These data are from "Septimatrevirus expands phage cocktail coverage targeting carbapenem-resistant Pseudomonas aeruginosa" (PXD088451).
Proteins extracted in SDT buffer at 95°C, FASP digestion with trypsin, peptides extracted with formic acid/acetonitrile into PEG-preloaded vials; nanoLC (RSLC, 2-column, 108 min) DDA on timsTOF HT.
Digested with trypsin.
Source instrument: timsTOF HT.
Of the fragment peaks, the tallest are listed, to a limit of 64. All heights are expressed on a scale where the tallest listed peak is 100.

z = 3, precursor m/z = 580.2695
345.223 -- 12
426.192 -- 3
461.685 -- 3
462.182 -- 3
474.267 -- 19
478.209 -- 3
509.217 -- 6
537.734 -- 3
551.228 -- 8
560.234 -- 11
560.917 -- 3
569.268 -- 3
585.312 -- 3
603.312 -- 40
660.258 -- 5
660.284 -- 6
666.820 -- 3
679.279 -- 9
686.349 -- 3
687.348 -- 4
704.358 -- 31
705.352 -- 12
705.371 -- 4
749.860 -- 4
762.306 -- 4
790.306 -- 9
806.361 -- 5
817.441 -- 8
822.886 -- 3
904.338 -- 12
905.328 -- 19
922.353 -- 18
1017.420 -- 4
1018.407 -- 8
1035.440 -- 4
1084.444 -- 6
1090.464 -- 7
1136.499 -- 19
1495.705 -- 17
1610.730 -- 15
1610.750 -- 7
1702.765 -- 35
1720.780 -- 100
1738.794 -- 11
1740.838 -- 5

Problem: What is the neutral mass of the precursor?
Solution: Multiplying (m/z − 1.00728) by 3 gives a neutral mass of 1737.787 Da.

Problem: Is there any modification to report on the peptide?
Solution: Negative.

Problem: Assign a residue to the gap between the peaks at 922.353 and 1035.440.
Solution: For a gap of 113.087, the match is leucine or isoleucine (L/I), with residue mass 113.084.

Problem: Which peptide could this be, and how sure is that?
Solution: QDYRDEDLTEEGLR
Confidence: very high, 99%
Other possibilities: none in contention

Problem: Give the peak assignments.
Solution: 345.22 (y3) | 474.27 (y4) | 603.31 (y5) | 704.36 (y6) | 817.44 (y7) | 666.82 (y11 2+) | 1495.71 (y12) | 1610.73 (y13) | 922.35 (b7) | 461.69 (b7 2+) | 1035.44 (b8) | 1136.50 (b9) | 686.35 (y6-H2O) | 790.31 (b6-NH3) | 904.34 (b7-H2O) | 905.33 (b7-NH3) | 1017.42 (b8-H2O) | 1018.41 (b8-NH3) | 509.22 (b8-H2O 2+) | 560.23 (b9-NH3 2+) | 1738.79 (precursor)

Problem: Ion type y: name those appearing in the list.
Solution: y3, y4, y5, y6, y7, y11, y12 and y13.